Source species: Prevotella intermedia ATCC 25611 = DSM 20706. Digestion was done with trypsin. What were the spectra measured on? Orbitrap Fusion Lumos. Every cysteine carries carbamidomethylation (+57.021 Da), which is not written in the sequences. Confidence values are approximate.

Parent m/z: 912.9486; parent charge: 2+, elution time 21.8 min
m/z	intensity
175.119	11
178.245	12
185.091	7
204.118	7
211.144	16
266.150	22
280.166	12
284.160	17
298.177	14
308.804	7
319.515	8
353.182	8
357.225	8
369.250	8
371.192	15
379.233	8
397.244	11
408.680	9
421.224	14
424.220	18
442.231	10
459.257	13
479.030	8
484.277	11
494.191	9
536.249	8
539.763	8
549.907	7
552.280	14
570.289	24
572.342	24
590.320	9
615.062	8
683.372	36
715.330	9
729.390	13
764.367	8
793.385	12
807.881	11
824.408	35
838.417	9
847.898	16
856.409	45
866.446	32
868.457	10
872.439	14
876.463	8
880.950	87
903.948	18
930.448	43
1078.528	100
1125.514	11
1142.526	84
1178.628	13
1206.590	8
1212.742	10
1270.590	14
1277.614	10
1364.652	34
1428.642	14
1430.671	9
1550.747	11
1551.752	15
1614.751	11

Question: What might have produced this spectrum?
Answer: IPSVSAQPDHKEDM(ox)VR - near certain

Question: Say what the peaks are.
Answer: y1+ (175.12), b2+ (211.14), internal PSV-H2O (266.15), b3-H2O+ (280.17), internal PSV (284.16), b3+ (298.18), y3-CH4SO+ (357.23), a4+ (369.25), internal PSVS (371.19), b4-H2O+ (379.23), b4+ (397.24), y3+ (421.22), internal PSVSA (442.23), b5+ (484.28), y4+ (536.25), internal PSVSAQ (570.29), b7+ (683.37), y6-CH4SO+ (729.39), y13++ (764.37), y6+ (793.39), y14++ (807.88), y15-CH4SO++ (824.41), y15-NH3++ (847.90), y15++ (856.41), y7-CH4SO+ (866.45), parent-CH4SO++ (880.95), parent-H2O++ (903.95), y7+ (930.45), y9-CH4SO+ (1078.53), y9+ (1142.53), y10-CH4SO+ (1206.59), y10+ (1270.59), y12-CH4SO+ (1364.65), y12+ (1428.64), y14-CH4SO+ (1550.75), y14-CH4SO+ isotope (1551.75), y14+ (1614.75)

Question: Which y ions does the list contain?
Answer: y1, y3, y4, y6, y7, y9, y10, y12, y13, y14 and y15.

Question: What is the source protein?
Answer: M20/M25/M40 family peptidase (PIOMA14_I_1925, A0A0T7AN73), residues 25 to 40 (other genes whose proteins hold it: 6).

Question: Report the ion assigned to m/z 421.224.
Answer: m/z 421.224 is due to y3+, that is, the last 3 residues (MVR), charge 1+.